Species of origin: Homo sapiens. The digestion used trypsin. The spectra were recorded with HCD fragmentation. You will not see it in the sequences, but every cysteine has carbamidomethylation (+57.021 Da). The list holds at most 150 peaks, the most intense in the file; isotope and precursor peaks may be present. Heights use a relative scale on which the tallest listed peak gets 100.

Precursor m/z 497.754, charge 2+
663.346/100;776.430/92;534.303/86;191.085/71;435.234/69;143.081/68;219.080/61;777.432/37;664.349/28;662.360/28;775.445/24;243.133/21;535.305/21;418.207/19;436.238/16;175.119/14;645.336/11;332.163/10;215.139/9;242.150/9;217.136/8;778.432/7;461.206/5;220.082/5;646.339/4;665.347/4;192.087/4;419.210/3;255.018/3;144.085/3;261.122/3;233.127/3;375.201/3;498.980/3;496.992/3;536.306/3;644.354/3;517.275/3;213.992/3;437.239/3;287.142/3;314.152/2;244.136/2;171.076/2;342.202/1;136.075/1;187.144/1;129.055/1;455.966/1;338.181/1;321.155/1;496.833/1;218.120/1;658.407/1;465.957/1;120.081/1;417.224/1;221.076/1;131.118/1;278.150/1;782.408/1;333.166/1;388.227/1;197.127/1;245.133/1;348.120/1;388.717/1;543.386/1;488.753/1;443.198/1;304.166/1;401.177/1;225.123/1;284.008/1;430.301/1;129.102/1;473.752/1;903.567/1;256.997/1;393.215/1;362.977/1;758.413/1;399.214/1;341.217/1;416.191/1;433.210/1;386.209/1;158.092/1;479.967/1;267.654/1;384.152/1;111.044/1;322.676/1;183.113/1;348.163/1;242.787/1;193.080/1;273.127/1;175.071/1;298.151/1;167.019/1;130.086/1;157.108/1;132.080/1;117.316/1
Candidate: SMIQ(deam)VPYR - 99%
PTMs: deamidation on Q4; Calculated mass: 993.4954 Da; Intensity explained: 78%; Bonds covered: 6 of 7; Organism: Homo sapiens; Order taken from the database: S1-M2
Fragment assignments: 175.119 y1 +R, 338.181 y2 +Y, 435.234 y3 +P, 534.303 y4 +V, 267.654 y4^2, 663.346 y5 +Q(deam), 776.430 y6 +I, 388.717 y6^2, 219.080 b2 +SM, 332.163 b3 +I, 461.206 b4 +Q(deam), 157.108 y1-H2O, 158.092 y1-NH3, 321.155 y2-NH3, 417.224 y3-H2O, 418.207 y3-NH3, 517.275 y4-NH3, 314.152 b3-H2O, 443.198 b4-H2O, 191.085 a2, 304.166 a3, 433.210 a4, 488.753 prec-H2O^2, 197.127 int(VP), 215.139 int(IQ(deam)-CO), 217.136 int(MI-CO), 233.127 int(PY-CO), 243.133 int(IQ(deam)), 245.133 int(MI), 261.122 int(PY), 342.202 int(IQ(deam)V), 136.075 Imm-Y, 192.087 a2 isotope, 220.082 b2 isotope, 244.136 int(IQ(deam)) isotope, 333.166 b3 isotope, 419.210 y3-NH3 isotope, 436.238 y3 isotope, 437.239 y3 2nd isotope, 535.305 y4 isotope, 536.306 y4 2nd isotope, 664.349 y5 isotope, 665.347 y5 2nd isotope, 777.432 y6 isotope, 778.432 y6 2nd isotope